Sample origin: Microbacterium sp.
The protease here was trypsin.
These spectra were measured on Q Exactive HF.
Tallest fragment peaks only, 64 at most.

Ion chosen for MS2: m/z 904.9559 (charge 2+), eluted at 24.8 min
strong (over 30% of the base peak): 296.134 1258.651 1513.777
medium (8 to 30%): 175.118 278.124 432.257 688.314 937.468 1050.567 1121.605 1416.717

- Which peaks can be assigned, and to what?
  175.118: y1 +R
432.257: y4 +AVS
937.468: y8
1050.567: y9 +L
1121.605: y10 +A
1258.651: y11 +H
1416.717: y13 +SA
1513.777: y14 +P
296.134: b3 +SAH
688.314: b7
278.124: b3-H2O

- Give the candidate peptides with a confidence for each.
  {"SAHPSAHALNYVEAVSR": 0.99}

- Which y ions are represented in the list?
  y1, y4, y8, y9, y10, y11, y13 and y14.